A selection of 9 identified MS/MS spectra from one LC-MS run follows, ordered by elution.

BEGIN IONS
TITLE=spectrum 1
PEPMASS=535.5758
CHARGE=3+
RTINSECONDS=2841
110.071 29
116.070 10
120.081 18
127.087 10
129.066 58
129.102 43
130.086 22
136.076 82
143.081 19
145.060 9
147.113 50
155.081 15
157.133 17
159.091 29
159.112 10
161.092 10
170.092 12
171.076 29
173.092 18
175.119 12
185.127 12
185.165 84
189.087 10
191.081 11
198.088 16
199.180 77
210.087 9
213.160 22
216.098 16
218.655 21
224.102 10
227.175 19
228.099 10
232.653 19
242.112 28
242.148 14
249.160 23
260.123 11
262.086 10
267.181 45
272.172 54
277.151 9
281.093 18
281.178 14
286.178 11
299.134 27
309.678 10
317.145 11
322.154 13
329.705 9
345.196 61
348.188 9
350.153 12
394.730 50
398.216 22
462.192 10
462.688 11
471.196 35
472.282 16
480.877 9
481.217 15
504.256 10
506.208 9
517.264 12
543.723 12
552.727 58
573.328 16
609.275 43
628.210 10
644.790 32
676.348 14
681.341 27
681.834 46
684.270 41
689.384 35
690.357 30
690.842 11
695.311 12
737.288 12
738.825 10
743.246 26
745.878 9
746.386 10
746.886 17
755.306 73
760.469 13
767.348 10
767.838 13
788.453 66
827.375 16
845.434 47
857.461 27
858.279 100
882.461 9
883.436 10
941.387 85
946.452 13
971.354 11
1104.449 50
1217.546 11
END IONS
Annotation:
y1+	147.113
y4+	398.216
y6+	684.270
y7+	755.306
y8+	941.387
y8++	471.196
y9+	1104.449
y9++	552.727
y10+	1217.546
y10++	609.275
y11++	644.790
y12++	695.311
y13++	738.825
y14++	767.348
b2+	129.066
b3+	216.098
b4+	317.145
y1-H2O+	129.102
y1-NH3+	130.086
y8-NH3++	462.688
b3-H2O+	198.088
b4-H2O+	299.134
STA-H2O internal	242.112
STA internal	260.123
TAL internal	286.178
immonium H	110.071
immonium Y	136.076
immonium W	159.091
Top candidate: AGSTALYWAC[Methylthio]HGGHK - high
Share of listed intensity explained: 38%
Cleavages seen: 11 of 14
Precursor neutral mass: 1603.706 Da
Order not shown by the fragments: C10-H11, G12-H14

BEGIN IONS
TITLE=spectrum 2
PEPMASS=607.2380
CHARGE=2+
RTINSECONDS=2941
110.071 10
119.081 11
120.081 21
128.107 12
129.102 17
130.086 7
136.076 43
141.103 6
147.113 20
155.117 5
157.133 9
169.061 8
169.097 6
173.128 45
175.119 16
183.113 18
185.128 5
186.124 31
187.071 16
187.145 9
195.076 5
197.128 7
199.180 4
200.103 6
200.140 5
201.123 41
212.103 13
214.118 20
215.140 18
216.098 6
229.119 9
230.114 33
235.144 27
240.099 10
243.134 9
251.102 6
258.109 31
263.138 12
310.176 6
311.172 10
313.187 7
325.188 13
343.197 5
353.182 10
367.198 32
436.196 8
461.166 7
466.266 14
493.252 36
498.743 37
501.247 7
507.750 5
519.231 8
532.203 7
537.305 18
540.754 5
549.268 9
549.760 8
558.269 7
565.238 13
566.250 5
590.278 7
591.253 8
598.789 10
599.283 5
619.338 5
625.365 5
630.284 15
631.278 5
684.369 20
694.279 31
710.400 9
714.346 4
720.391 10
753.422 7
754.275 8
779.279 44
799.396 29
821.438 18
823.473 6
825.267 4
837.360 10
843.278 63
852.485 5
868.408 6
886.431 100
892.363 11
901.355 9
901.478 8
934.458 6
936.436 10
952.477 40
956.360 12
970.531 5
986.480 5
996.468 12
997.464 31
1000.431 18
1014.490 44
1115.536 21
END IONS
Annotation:
y1+	175.119
y3+	436.196
y4+	565.238
y5+	694.279
y6+	843.278
y7+	956.360
b2+	187.071
b3+	258.109
y5-CH4SO+	630.284
y6-CH4SO+	779.279
y6-H2O+	825.267
y7-CH4SO+	892.363
b2-H2O+	169.061
b3-H2O+	240.099
b4-H2O+	353.182
a3+	230.114
Top candidate: EGALC[Methylthio]EENM[Oxidation]R - high
Share of listed intensity explained: 21%
Cleavages seen: 7 of 9
Precursor neutral mass: 1212.461 Da
Order not shown by the fragments: E1-G2, N8-M9
Looks chimeric with: YVMTTTTLER, charge 2, m/z 607.81; its peaks: b2+ 263.138, y5+ 619.338, y6+ 720.391, y7+ 821.438, y8+ 952.477

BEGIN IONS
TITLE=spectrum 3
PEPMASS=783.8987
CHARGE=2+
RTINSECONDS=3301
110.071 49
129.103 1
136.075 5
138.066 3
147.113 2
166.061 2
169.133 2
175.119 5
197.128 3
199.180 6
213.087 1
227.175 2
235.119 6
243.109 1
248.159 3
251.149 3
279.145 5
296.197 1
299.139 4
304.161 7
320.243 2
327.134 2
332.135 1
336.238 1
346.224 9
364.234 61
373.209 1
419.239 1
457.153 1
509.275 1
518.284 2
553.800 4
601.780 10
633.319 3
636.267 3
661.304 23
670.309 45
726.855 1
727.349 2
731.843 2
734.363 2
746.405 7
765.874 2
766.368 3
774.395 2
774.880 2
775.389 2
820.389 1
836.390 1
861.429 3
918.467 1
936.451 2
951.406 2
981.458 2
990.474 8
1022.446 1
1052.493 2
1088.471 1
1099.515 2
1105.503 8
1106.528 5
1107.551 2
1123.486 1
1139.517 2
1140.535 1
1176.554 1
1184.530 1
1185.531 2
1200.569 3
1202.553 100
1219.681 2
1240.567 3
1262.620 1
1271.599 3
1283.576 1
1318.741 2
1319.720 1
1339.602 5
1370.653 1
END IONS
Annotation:
y1+	175.119
y2+	304.161
y5+	633.319
y6+	746.405
y7+	861.429
y8+	990.474
y9+	1105.503
y10+	1202.553
y10++	601.780
y11+	1339.602
y11++	670.309
y12++	726.855
b2+	227.175
b3+	364.234
b7+	820.389
b11+	1262.620
y9-NH3+	1088.471
y10-NH3+	1185.531
y11-H2O++	661.304
b3-H2O+	346.224
a2+	199.180
a3+	336.238
parent-H2O++	774.395
parent-NH3++	774.880
PD internal	213.087
HP internal	235.119
IH internal	251.149
PDED internal	457.153
immonium H	110.071
Top candidate: LIHPDEDISLEER with an M+1 precursor - fairly high
Share of listed intensity explained: 78%
Cleavages seen: 10 of 12
Precursor neutral mass: 1565.783 Da (M+1 peak)
Order not shown by the fragments: S9-E11

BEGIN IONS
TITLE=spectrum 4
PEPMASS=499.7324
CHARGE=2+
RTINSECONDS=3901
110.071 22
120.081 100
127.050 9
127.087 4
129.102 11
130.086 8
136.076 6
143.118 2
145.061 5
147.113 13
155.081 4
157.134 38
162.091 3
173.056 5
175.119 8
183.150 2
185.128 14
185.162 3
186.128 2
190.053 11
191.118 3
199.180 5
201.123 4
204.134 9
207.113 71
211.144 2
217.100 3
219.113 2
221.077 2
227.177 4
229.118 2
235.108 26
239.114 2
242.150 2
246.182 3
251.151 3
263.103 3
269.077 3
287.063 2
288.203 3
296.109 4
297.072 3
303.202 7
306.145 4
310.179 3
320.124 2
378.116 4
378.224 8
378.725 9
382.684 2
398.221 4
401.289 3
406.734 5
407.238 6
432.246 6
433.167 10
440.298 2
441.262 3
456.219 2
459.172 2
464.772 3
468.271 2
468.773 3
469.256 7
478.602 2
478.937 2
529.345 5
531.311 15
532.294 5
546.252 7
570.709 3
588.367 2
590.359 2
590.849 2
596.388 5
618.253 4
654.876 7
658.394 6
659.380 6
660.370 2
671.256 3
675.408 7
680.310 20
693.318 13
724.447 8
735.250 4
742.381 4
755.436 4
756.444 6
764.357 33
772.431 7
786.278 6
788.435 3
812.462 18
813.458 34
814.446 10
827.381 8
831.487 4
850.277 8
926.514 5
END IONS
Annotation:
y1+	147.113
y2+	296.109
y3+	433.167
y4+	546.252
y5+	693.318
y6+	764.357
y6++	382.684
y7++	456.219
b2+	235.108
b3+	306.145
y1-H2O+	129.102
y1-NH3+	130.086
b2-H2O+	217.100
a2+	207.113
FLH internal	398.221
AFLH internal	469.256
immonium H	110.071
immonium F	120.081
Top candidate: SFAFLHC[Methylthio]K - high
Share of listed intensity explained: 42%
Cleavages seen: 7 of 7
Precursor neutral mass: 997.450 Da
Order not shown by the fragments: none
Looks chimeric with: GDFC[Methylthio]VEVGK, charge 2, m/z 500.22; its peaks: b2+ 173.056, y2+ 204.134, y3+ 303.202, b3+ 320.124, y4+ 432.246, y5+ 531.311, y6+ 680.310, y7+ 827.381

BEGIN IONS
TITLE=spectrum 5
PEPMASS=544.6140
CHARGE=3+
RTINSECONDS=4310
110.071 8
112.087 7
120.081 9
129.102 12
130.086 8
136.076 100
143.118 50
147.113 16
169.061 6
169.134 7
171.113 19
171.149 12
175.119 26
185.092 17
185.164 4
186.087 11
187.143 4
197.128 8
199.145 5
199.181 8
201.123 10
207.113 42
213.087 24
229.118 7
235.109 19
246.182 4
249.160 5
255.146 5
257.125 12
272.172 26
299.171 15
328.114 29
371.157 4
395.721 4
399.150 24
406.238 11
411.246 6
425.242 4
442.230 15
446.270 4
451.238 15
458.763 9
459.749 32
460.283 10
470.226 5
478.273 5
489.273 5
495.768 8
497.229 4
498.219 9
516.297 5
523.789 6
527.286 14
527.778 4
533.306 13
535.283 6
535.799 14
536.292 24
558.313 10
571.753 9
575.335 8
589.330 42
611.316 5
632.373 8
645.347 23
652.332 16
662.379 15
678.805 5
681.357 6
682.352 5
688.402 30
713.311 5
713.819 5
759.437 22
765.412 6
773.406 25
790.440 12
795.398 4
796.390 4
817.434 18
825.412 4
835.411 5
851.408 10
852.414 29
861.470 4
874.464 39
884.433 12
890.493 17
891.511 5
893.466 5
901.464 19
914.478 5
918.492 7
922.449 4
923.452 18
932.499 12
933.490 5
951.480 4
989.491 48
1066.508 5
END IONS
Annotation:
y1+	147.113
y2+	246.182
y4+	489.273
y5+	652.332
y6+	765.412
y8+	951.480
y9+	1066.508
b2+	186.087
b3+	257.125
b7+	681.357
y1-H2O+	129.102
y1-NH3+	130.086
b2-NH3+	169.061
immonium Y	136.076
Top candidate: GQAPVIDGELYNEVK - fairly high
Share of listed intensity explained: 16%
Cleavages seen: 9 of 14
Precursor neutral mass: 1630.820 Da
Order not shown by the fragments: G1-Q2, P4-I6, G8-E9, N12-E13

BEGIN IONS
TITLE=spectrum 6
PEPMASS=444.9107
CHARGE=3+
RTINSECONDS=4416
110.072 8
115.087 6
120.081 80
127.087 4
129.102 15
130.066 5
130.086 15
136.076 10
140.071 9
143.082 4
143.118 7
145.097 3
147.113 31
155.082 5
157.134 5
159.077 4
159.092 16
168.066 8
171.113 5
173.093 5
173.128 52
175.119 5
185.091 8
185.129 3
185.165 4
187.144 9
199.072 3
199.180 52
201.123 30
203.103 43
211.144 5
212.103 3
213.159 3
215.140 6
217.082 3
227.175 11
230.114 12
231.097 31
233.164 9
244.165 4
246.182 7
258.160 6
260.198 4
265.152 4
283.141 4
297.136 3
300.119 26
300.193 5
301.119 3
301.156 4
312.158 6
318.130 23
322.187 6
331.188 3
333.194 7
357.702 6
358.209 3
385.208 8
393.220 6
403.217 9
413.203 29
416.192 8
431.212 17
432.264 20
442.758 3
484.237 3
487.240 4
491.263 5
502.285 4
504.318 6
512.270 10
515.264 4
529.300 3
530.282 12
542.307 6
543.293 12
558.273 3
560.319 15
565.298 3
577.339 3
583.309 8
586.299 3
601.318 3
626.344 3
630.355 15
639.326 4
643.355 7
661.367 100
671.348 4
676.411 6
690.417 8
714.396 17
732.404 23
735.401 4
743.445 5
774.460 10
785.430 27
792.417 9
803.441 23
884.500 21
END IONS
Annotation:
y1+	147.113
y2+	246.182
y3+	432.264
y4+	560.319
y5+	661.367
y5++	331.188
y6+	732.404
y7+	803.441
b2+	231.097
b3+	318.130
b4+	431.212
b5+	530.282
b6+	601.318
y1-H2O+	129.102
y1-NH3+	130.086
y4-H2O+	542.307
y4-NH3+	543.293
y5-H2O+	643.355
y6-H2O+	714.396
y6-H2O++	357.702
y7-H2O+	785.430
y7-H2O++	393.220
y8-H2O+	884.500
y8-H2O++	442.758
b3-H2O+	300.119
b4-H2O+	413.203
b5-H2O+	512.270
b6-H2O+	583.309
a2+	203.103
a4+	403.217
a5+	502.285
AA-CO internal	115.087
AA internal	143.082
VA-CO internal	143.118
AT-CO internal	145.097
AT-H2O internal	155.082
VA internal	171.113
AT internal	173.093
SI-CO internal	173.128
IV-CO internal	185.165
ES-H2O internal	199.072
SI internal	201.123
TQ-H2O internal	212.103
IV internal	213.159
ES internal	217.082
TQ internal	230.114
SIV internal	300.193
TQW internal	416.192
TQWV internal	515.264
immonium W	159.092
Top candidate: TESIVAATQWVK - high
Share of listed intensity explained: 65%
Cleavages seen: 10 of 11
Precursor neutral mass: 1331.710 Da
Order not shown by the fragments: T1-E2

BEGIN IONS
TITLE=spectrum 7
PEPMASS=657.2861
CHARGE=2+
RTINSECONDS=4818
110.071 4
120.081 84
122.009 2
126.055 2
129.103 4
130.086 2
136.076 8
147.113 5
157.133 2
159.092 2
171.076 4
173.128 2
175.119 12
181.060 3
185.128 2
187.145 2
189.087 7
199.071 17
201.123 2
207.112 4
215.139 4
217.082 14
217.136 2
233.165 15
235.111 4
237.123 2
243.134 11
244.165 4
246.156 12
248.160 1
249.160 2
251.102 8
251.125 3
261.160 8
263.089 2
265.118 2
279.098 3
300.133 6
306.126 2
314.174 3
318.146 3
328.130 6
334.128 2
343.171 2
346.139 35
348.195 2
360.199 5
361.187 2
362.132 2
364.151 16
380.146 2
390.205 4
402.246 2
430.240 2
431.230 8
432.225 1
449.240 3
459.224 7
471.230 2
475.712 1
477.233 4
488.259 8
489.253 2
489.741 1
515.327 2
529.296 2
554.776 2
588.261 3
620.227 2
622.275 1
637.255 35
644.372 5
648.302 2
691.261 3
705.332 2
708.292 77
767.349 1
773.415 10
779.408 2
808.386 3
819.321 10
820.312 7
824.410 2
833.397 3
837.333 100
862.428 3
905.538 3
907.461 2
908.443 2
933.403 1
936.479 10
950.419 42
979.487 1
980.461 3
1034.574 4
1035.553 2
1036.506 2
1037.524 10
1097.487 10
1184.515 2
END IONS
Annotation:
y1+	175.119
y2+	246.156
y3+	360.199
y4+	488.259
y5+	637.255
y6+	708.292
y7+	837.333
y8+	950.419
y8++	475.712
y9+	1097.487
y10+	1184.515
b2+	217.082
b3+	364.151
b4+	477.233
y3-NH3+	343.171
y4-NH3+	471.230
y5-NH3+	620.227
y6-NH3+	691.261
y7-H2O+	819.321
y7-NH3+	820.312
b2-H2O+	199.071
b3-H2O+	346.139
b4-H2O+	459.224
b5-H2O+	588.261
a2+	189.087
a4+	449.240
LE-CO internal	215.139
FL-CO internal	233.165
LE internal	243.134
FL internal	261.160
LEA internal	314.174
FLE internal	390.205
immonium F	120.081
Top candidate: ESFLEAC[Methylthio]QNAR - high
Share of listed intensity explained: 73%
Cleavages seen: 10 of 10
Precursor neutral mass: 1312.558 Da
Order not shown by the fragments: none

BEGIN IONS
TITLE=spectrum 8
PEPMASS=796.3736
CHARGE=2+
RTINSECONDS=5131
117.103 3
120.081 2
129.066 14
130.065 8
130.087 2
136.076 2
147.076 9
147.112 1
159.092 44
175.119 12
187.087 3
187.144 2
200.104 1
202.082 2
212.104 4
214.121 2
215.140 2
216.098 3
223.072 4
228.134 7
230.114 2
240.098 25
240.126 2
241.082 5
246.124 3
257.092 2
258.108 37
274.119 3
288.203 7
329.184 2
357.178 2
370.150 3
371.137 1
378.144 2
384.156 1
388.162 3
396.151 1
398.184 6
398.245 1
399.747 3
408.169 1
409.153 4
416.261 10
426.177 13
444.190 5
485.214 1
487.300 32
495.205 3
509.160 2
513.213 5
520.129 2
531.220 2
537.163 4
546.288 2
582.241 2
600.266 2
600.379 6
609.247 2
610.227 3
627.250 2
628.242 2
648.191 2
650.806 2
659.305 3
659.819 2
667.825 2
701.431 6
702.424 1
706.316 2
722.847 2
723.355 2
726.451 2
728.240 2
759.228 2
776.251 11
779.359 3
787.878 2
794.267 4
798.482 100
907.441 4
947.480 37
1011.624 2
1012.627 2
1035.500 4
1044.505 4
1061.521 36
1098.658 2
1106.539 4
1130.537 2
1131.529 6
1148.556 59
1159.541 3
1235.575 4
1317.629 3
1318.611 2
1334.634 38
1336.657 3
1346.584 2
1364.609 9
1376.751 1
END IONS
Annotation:
y1+	175.119
y2+	288.203
y3+	416.261
y4+	487.300
y5+	600.379
y6+	701.431
y7+	798.482
y7++	399.747
y8+	947.480
y9+	1061.521
y10+	1148.556
y11+	1334.634
y11++	667.825
b2+	258.108
b3+	444.190
b4+	531.220
b6+	794.267
y9-NH3+	1044.505
y10-H2O+	1130.537
y10-NH3+	1131.529
y11-NH3++	659.305
y12-H2O++	722.847
b2-H2O+	240.098
b2-NH3+	241.082
b3-H2O+	426.177
b4-H2O+	513.213
b5-H2O+	627.250
b5-NH3+	628.242
b6-H2O+	776.251
a2+	230.114
TI-CO internal	187.144
AQ internal	200.104
SN internal	202.082
TI internal	215.140
WS-CO internal	246.124
WS internal	274.119
WSN-H2O internal	370.150
WSN internal	388.162
immonium W	159.092
y12-H2O++ M+1	723.355
Top candidate: EQWSNC[Methylthio]PTIAQIR - high
Share of listed intensity explained: 75%
Cleavages seen: 11 of 12
Precursor neutral mass: 1590.733 Da
Order not shown by the fragments: E1-Q2

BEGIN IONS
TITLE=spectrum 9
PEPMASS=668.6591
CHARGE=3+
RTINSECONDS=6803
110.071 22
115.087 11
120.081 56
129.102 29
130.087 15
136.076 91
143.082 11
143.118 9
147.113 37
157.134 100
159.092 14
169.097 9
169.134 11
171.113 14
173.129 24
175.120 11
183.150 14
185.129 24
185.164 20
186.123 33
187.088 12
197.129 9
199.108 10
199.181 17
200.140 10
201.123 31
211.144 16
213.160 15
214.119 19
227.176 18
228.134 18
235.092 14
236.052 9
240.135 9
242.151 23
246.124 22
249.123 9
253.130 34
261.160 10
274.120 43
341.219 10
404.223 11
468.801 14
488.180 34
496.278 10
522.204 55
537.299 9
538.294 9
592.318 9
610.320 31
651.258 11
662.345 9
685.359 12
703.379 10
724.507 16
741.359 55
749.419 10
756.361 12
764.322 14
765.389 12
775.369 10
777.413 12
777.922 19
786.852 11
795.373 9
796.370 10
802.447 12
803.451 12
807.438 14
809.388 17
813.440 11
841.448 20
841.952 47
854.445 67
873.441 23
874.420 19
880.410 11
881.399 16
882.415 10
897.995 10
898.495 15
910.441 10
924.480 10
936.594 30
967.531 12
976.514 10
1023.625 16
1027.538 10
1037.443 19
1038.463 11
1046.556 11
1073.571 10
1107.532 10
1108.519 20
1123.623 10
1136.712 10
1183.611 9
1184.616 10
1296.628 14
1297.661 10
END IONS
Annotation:
y1+	147.113
y4+	496.278
y5+	610.320
y6+	741.359
y7+	854.445
y8+	967.531
y14++	809.388
b2+	274.120
b9+	1037.443
y1-H2O+	129.102
y1-NH3+	130.087
a2+	246.124
PM[Oxidation]GAD internal	488.180
immonium Y	136.076
immonium W	159.092
Top candidate: SWLPM[Oxidation]GADYIIMNYSVK - high
Share of listed intensity explained: 26%
Cleavages seen: 8 of 16
Precursor neutral mass: 2002.955 Da
Order not shown by the fragments: S1-W2, P4-Y9, Y14-V16

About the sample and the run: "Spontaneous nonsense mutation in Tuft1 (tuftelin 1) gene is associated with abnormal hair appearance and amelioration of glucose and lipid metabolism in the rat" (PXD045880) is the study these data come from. Organism(s): Rattus norvegicus. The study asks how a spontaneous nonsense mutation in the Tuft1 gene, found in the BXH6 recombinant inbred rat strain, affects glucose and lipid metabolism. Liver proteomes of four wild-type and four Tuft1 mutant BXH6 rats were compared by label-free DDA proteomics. Conditions of this sample: strain: BXH6 recombinant inbred; material: liver; genotype: Tuft1 nonsense mutant. The sample was digested using trypsin. Data were collected with HCD fragmentation on Orbitrap Exploris 480.